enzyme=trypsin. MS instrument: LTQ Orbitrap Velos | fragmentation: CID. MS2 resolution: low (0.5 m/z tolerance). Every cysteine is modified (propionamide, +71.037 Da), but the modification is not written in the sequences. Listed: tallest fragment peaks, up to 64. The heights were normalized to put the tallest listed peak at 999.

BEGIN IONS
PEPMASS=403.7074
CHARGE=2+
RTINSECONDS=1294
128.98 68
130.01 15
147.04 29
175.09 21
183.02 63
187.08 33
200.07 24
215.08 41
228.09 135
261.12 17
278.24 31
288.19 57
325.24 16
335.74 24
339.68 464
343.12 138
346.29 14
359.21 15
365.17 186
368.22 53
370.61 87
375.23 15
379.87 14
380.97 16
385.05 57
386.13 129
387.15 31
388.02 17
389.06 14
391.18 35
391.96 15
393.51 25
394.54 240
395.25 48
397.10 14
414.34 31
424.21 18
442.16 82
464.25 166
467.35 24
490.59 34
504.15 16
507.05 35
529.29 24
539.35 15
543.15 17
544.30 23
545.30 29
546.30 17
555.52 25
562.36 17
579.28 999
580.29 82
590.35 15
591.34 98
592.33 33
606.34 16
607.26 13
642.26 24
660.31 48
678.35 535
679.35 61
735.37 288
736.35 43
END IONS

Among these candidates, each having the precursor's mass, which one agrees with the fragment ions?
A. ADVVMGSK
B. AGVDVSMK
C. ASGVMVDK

AGVDVSMK, labeled B.

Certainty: 0.99
Assignments: {"b2": 128.98, "y1": 147.04, "a3": 200.07, "b3": 228.09, "y2": 278.24, "y6^2": 339.68, "b4": 343.12, "y3": 365.17, "y7^2": 368.22, "p-18^2": 394.54, "b5": 442.16, "y4": 464.25, "b6": 529.29, "y5": 579.28, "y5 13C": 580.29, "b7-18": 642.26, "y6": 678.35, "y6 13C": 679.35, "y7": 735.37, "y7 13C": 736.35}